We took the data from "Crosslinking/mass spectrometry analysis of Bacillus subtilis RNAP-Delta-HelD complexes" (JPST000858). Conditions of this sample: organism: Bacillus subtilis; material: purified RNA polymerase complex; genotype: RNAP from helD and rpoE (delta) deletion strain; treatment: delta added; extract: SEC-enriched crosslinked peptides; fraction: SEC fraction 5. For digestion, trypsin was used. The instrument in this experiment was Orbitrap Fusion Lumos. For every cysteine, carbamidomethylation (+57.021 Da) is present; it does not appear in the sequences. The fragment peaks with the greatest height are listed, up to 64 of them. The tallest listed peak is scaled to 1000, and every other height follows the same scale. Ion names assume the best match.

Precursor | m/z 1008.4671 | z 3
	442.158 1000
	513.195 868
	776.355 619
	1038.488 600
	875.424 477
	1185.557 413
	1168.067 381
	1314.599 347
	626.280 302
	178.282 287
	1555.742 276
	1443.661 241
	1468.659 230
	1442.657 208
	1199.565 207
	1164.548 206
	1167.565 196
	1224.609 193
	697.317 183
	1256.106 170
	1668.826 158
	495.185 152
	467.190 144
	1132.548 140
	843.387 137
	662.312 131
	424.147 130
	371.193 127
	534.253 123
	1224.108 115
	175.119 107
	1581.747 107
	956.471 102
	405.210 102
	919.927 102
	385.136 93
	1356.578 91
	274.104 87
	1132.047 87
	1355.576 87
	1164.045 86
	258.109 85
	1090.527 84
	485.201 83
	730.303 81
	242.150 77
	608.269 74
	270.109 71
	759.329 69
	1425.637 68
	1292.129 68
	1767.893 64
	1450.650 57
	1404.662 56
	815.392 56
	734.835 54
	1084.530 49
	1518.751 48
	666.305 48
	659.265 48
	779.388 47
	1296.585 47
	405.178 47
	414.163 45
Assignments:
y1	175.119
y3	405.210
y4	534.253
y5	662.312
y6	776.355
y7	875.424
y8	1038.488
y9	1185.557
y10	1314.599
y11	1442.657
y12	1555.742
y13	1668.826
y14	1767.893
y18 2+	1090.527
y19 2+	1164.045
y20 2+	1199.565
y21 2+	1256.106
b3	270.109
b4	385.136
b5	442.158
b6	513.195
b7	626.280
b8	697.317
b14	1355.576
b15	1468.659
b15 2+	734.835
b16	1581.747
b18 2+	919.927
y6-NH3	759.329
y10-H2O	1296.585
y11-NH3	1425.637
y19-CH4SO 2+	1132.047
y20-CH4SO 2+	1167.565
y21-CH4SO 2+	1224.108
b5-H2O	424.147
b6-H2O	495.185
b7-H2O	608.269
b15-CH4SO	1404.662
b15-H2O	1450.650
a5	414.163
a6	485.201
internal LQ	242.150
internal QE	258.109
internal GTD	274.104
internal LQE	371.193
internal QEF	405.178
y19-CH4SO 2+ iso1	1132.548
y19 2+ iso1	1164.548
y20-CH4SO 2+ iso1	1168.067
y21-CH4SO 2+ iso1	1224.609
b14 iso1	1356.578
y11 iso1	1443.661
Match: [-17.0265]-QGTDGALAM[+15.9949]AM[+15.9949]GHVILQEFYVNQETER [confident, 99%]
Mods: cyclisation to pyroglutamate on the N-terminus, oxidation on M9 and oxidation on M11
Molecular formula: C129H199N35O45S2
Bond coverage: 20 of 26
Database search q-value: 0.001
Order taken from the database: Q1-T3, A10-H13, T25-E26